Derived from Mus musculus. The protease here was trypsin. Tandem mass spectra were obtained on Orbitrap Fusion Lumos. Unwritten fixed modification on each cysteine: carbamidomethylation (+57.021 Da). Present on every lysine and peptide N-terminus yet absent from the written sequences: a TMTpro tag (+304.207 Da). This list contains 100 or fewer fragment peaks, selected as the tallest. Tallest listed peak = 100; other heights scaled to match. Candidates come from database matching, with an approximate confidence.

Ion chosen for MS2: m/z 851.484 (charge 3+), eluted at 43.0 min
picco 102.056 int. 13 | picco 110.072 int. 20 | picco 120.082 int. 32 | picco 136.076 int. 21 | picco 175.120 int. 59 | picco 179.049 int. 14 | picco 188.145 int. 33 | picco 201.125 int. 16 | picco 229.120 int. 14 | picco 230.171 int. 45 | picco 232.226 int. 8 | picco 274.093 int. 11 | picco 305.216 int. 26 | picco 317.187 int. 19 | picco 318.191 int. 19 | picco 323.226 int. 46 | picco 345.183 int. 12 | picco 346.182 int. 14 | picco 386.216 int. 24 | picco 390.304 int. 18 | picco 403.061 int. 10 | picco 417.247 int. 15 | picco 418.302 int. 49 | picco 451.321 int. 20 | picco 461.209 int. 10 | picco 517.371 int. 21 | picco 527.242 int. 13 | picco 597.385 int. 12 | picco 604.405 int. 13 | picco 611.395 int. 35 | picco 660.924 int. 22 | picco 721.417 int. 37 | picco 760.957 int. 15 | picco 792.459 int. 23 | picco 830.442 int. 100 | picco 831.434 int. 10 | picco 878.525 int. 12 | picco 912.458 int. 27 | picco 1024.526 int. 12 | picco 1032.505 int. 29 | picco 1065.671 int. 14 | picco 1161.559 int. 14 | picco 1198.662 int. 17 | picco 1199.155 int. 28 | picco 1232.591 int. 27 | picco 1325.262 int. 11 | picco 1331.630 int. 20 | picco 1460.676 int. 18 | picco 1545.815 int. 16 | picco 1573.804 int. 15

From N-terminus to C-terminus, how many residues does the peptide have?
17 amino acid residues.

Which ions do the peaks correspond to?
- 102.056: E immonium
- 175.120: y1
- 305.216: cleaved tag
- 390.304: a1
- 417.247: y3
- 418.302: b1
- 611.395: b5++
- 660.924: b6++
- 760.957: b8++
- 830.442: y7
- 1032.505: y9
- 1161.559: y10
- 1232.591: y11
- 1331.630: y12
- 1460.676: y13
- 1573.804: y14

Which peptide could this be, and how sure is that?
LKELEVAESDGQVELER
How sure: strong
Other candidates: none

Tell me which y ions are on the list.
y1, y3, y7, y9, y10, y11, y12, y13 and y14.

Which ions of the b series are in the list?
b1, b5, b6 and b8.

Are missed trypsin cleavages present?
1 in total, after K2.